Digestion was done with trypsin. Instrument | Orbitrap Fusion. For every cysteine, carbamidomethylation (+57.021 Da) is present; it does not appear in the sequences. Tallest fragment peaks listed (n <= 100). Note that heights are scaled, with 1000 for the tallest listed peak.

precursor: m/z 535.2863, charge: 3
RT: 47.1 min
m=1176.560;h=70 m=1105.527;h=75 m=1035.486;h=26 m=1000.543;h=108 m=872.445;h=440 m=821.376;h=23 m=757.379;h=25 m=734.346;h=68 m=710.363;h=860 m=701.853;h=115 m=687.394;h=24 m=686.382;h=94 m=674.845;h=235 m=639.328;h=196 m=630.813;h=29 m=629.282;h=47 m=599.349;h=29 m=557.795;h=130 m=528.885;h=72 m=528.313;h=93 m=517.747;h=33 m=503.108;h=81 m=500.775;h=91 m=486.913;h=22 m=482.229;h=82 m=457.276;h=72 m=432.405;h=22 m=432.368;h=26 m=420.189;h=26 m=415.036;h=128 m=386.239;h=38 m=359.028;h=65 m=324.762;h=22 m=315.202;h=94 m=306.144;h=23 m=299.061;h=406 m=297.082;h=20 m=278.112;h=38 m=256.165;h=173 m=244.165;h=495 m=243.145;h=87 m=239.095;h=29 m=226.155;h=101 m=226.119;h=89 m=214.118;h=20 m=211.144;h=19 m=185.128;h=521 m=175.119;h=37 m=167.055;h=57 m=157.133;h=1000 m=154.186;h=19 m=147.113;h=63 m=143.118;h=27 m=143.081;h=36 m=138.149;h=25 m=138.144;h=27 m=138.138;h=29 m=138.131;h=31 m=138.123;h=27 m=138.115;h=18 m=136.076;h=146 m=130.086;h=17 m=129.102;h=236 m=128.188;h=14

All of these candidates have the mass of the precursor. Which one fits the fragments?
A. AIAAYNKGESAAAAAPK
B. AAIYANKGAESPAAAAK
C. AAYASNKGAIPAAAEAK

Chosen: A (AIAAYNKGESAAAAAPK). Compare the matched b and y ions: 17 for A, 9 for B and 3 for C.

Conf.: confident, 99%
Peak assignments: 129.102 [y1-18]; 130.086 [y1-17]; 136.076 [Y immonium]; 143.081 [int. AA]; 147.113 [y1]; 157.133 [a2]; 185.128 [b2]; 214.118 [int. AAA]; 226.155 [y2-18]; 243.145 [int. NK]; 244.165 [y2]; 256.165 [b3]; 278.112 [int. YN]; 306.144 [int. AAY]; 315.202 [y3]; 386.239 [y4]; 420.189 [int. AAYN]; 457.276 [y5]; 500.775 [y11^2]; 528.313 [y6]; 557.795 [y12^2]; 599.349 [y7]; 630.813 [y13-17^2]; 639.328 [y13^2]; 674.845 [y14^2]; 686.382 [y8]; 701.853 [y15-17^2]; 710.363 [y15^2]; 872.445 [y10]; 1000.543 [y11]